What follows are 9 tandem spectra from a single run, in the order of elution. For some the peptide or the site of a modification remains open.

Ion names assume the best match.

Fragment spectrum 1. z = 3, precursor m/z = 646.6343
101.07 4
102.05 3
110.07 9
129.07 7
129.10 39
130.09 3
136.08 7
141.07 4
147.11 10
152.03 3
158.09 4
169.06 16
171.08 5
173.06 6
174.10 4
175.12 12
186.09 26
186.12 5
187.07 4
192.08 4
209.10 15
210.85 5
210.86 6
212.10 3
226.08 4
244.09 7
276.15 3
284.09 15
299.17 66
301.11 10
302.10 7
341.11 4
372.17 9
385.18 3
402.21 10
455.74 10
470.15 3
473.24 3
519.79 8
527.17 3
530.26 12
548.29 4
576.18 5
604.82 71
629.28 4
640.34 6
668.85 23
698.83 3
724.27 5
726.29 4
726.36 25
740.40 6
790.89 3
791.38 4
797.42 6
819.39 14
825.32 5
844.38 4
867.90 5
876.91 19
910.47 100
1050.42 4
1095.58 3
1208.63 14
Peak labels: y1 +R (175.12); y4 +P(ox)GG (402.21); y5 +A (473.24); y6 +G (530.26); y8 +PI (740.40); y9 +G (797.42); y10 +P(ox) (910.47); y10++ (455.74); y11++ +K (519.79); y12 +G (1095.58); y12++ (548.29); y13 +P(ox) (1208.63); y13++ (604.82); y14++ +A (640.34); y15++ +G (668.85); y16++ +D (726.36); y17++ +E (790.89); y18++ +G (819.39); y19++ +D (876.91); b2 +GQ (186.09); b3 +D (301.11); y4-NH3 (385.18); y19-H2O++ (867.90); b2-NH3 (169.06); b3-NH3 (284.09); b4-NH3 (341.11); b5-NH3 (470.15); a2 (158.09); int(GA) (129.07); int(P(ox)G) (171.08); int(DG) (173.06); int(GK) (186.12); int(GE) (187.07); int(QD) (244.09); int(P(ox)GK) (299.17); int(DGE) (302.10); imm. Q (101.07); imm. E (102.05); y17++ 13C (791.38)
Top candidate: GQDGEDGAP(ox)GKP(ox)GPIGAP(ox)GGR [more likely than not, 75%]

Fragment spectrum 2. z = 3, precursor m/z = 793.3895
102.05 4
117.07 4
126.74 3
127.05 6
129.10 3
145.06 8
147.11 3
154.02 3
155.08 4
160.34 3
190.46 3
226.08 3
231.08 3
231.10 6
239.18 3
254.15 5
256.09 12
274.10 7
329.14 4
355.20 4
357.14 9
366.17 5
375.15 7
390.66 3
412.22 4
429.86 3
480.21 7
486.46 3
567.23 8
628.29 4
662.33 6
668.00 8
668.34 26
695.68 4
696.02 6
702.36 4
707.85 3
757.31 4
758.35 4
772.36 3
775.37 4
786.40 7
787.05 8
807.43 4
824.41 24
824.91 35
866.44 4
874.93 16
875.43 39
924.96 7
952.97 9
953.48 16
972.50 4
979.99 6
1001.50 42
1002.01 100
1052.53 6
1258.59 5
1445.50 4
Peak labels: y8 (786.40); y16++ (824.41); y17++ +T (874.93); y19++ +GV (952.97); y20++ +P (1001.50); b2 +GS (145.06); b3 +E (274.10); b4 +T (375.15); b7 +PGV (628.29); b2-H2O (127.05); b3-H2O (256.09); b4-H2O (357.14); a2 (117.07); precursor-NH3+++ (787.05); int(PGV) (254.15); int(TPGV) (355.20); imm. E (102.05); y16++ 13C (824.91); y17++ 13C (875.43); y19++ 13C (953.48); y20++ 13C (1002.01)
Top candidate: GSETPGVTPHRPGSETPGATPSTR via the M+2 peak [highly likely, 90%]
Modified residues: none; Monoisotopic mass: 2375.1466 Da; Protein: Splicing factor 3B subunit 1 (LOC116293217, A0A6P8HJB8)

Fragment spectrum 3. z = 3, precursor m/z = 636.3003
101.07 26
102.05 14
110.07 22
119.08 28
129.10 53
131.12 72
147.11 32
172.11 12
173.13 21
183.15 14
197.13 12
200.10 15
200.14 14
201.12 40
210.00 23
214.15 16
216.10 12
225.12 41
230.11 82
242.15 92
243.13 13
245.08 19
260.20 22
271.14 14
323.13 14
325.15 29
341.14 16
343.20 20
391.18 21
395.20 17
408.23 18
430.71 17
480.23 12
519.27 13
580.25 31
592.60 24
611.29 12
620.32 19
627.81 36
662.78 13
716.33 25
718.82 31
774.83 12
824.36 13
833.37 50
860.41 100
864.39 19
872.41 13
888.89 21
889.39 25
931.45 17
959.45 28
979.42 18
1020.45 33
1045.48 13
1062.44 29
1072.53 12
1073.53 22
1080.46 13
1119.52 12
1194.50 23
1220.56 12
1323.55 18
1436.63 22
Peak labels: y1 +K (147.11); y10 (1020.45); y11 +V (1119.52); y12 +T (1220.56); y16++ (833.37); b2 +IQ (242.15); y1-H2O (129.10); y5-H2O++ (230.11); y14-NH3++ (716.33); y16-H2O++ (824.36); y17-NH3++ (888.89); b2-NH3 (225.12); a2 (214.15); int(GTG) (216.10); imm. Q (101.07); imm. E (102.05); y17-NH3++ 13C (889.39)
Top candidate: IQGC(cam)EVTVGQDKDDGTGK [highly likely, 90%]
Modified residues: carbamidomethylation on C4; Monoisotopic mass: 1905.8738 Da; Protein: ES1 protein homolog, mitochondrial-like (LOC116292009, A0A6P8HR42)

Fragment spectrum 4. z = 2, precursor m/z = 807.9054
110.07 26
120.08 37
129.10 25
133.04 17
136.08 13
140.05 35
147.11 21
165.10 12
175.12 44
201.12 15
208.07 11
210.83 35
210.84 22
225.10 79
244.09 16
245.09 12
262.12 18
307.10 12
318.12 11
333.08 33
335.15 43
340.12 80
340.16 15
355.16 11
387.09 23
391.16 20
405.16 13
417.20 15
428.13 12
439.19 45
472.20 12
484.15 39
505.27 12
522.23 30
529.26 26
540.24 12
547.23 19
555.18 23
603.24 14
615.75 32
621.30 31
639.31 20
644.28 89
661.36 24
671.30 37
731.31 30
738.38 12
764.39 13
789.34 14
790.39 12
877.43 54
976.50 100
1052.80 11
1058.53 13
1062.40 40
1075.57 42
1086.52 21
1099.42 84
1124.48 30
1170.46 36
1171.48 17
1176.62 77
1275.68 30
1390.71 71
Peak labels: y1 +R (175.12); y5 (505.27); y7 +GV (661.36); y9 +SE (877.43); y10 +V (976.50); y11 +V (1075.57); y12 +T (1176.62); y13 +V (1275.68); y14 +D (1390.71); y15++ +H (764.39); b2 +SH (225.10); b3 +D (340.12); b4 +V (439.19); b5 +T (540.24); b6 +V (639.31); b7 +V (738.38); b5-H2O (522.23); b6-H2O (621.30); int(VT) (201.12); imm. H (110.07)
Top candidate: SHDVTVVSEGVATASR [almost certain, 99%]
Modified residues: none; Monoisotopic mass: 1613.8009 Da; Protein: Uncharacterized protein LOC116287130 isoform X1 (LOC116287130, A0A6P8HAV6)

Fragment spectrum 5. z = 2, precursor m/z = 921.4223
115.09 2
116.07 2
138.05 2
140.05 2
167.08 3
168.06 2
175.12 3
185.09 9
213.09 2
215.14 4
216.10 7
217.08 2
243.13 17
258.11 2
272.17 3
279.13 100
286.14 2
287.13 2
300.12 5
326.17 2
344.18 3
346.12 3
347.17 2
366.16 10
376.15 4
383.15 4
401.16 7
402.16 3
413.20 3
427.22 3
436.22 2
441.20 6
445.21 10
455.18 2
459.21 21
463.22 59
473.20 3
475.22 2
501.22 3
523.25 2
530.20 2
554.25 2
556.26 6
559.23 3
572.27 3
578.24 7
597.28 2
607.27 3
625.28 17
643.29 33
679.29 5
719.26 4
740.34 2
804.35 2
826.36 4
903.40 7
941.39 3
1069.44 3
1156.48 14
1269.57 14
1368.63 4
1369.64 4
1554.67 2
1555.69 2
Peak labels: y1 +R (175.12); y3 +GD (347.17); y4 +Q (475.22); y7 +STY (826.36); y8 +D (941.39); y9 +Q (1069.44); y10 +S (1156.48); y11 +L (1269.57); y12 +V (1368.63); b2 +SQ (216.10); b3 +A (287.13); b4 +D (402.16); b5 +A (473.20); b6 +V (572.27); b5-H2O (455.18); b6-H2O (554.25); y12 13C (1369.64)
Top candidate: SQADAVLSQDSTYQGDR via the M+1 peak [almost certain, 99%]
Modified residues: none; Monoisotopic mass: 1839.8235 Da; Protein: Regulator of nonsense transcripts 1-like (LOC116299947, A0A6P8IDS2)

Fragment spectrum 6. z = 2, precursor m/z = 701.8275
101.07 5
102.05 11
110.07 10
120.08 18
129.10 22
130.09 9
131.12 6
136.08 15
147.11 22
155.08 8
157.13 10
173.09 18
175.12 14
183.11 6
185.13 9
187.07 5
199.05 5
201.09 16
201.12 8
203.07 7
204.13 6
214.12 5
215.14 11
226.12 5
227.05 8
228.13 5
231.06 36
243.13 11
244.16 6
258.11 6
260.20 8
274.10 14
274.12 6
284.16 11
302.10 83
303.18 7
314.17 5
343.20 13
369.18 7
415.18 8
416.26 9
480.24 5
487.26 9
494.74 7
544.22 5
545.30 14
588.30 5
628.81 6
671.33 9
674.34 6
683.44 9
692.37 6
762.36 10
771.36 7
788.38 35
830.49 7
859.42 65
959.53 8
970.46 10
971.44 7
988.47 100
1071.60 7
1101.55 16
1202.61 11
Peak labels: y1 +R (175.12); y2 +Q (303.18); y3 +L (416.26); y4 +E (545.30); y5 +E (674.34); y6 +N (788.38); y7 +A (859.42); y8 +E (988.47); y8++ (494.74); y9 +L (1101.55); b2 +DD (231.06); b3 +A (302.10); b4 +L (415.18); b5 +E (544.22); y6-NH3 (771.36); y8-H2O (970.46); y8-NH3 (971.44); a2 (203.07); a3 (274.10); int(AL-CO) (157.13); int(EA-CO) (173.09); int(AL) (185.13); int(DA) (187.07); int(EA) (201.09); int(LE-CO) (215.14); int(LE) (243.13); int(ALE) (314.17); imm. Q (101.07); imm. E (102.05)
Top candidate: DDALEANEELQR [almost certain, 99%]
Modified residues: none; Monoisotopic mass: 1401.6372 Da; Protein: Myosin-10-like (LOC116307794, A0A6P8J216)

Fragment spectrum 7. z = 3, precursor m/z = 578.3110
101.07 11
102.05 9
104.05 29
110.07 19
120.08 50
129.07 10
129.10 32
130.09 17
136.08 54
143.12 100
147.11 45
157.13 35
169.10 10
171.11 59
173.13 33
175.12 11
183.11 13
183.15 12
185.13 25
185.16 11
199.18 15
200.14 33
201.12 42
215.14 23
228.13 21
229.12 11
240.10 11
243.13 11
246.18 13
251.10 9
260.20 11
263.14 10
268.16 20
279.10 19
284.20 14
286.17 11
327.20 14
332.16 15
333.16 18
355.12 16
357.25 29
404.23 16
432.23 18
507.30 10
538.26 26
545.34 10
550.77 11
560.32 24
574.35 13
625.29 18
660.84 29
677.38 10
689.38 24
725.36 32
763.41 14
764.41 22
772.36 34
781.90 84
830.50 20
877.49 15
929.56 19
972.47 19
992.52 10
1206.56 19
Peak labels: y1 +K (147.11); y2 +L (260.20); y3 +P (357.25); y11++ (660.84); y12++ +E (725.36); y13++ +L (781.90); b2 +AV (171.11); b3 +L (284.20); y1-H2O (129.10); y1-NH3 (130.09); a2 (143.12); int(FSP) (332.16); imm. E (102.05); imm. F (120.08)
Top candidate: AVLESLREDEFSPLK [highly likely, 90%]
Modified residues: none; Monoisotopic mass: 1731.9043 Da; Protein: UDP-N-acetylglucosamine diphosphorylase (LOC116307866, A0A6P8J369)

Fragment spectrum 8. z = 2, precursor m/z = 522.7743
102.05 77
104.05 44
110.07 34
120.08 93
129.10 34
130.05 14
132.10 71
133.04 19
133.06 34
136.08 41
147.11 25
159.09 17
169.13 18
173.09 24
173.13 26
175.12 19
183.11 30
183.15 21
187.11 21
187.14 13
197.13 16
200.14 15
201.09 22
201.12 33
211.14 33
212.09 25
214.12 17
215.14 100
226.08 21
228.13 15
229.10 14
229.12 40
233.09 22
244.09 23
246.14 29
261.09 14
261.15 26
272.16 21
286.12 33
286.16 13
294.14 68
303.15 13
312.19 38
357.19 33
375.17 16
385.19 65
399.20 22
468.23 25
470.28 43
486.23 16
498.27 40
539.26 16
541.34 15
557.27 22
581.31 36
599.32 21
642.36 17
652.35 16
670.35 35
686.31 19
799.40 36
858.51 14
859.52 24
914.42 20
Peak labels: y1 +L (132.10); y2 +N (246.14); b2 +LP (211.14); b4 +MG (399.20); b5 +V (498.27); b6 +T (599.32); b7 +A (670.35); b8 +E (799.40); y2-H2O (228.13); y2-NH3 (229.12); y9-NH3 (914.42); b6-H2O (581.31); b7-H2O (652.35); a2 (183.15); a5 (470.28); a7 (642.36); int(VTA) (272.16); int(PMG) (286.12); int(PMGV) (385.19); int(PMGVT) (486.23); int(PMGVTA) (557.27); imm. E (102.05); imm. M (104.05)
Top candidate: LPMGVTAENL [almost certain, 99%]
Modified residues: none; Monoisotopic mass: 1043.5321 Da; Protein: 3-ketoacyl-CoA thiolase, mitochondrial-like (LOC116307168, A0A6P8J7X2)

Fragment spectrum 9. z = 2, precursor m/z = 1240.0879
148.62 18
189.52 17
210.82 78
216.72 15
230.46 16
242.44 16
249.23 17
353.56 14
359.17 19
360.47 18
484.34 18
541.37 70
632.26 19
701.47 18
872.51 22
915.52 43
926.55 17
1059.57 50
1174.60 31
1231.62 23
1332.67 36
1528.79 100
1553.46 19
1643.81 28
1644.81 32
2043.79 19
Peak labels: y5 (541.37); y8 +PNY (915.52); y10 +GS (1059.57); y11 +N(deam) (1174.60); y12 +G (1231.62); y13 +T (1332.67); y15 +PV (1528.79); y16 +D (1643.81); b4-H2O (359.17); b7-H2O (632.26); y16 13C (1644.81)
Top candidate: GFTASEGWDPVTGN(deam)GSPNYPLLAK [highly likely, 90%]
Modified residues: deamidation on N14; Monoisotopic mass: 2478.1703 Da; Protein: Tripeptidyl-peptidase 1 (LOC116287345, A0A6P8HB33)

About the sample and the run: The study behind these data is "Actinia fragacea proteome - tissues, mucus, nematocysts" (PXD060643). This one is from Actinia fragacea. Sample conditions: extract: SDT buffer protein extract, trypsin digest. Digestion protease: trypsin. The instrument in this experiment was Q Exactive HF.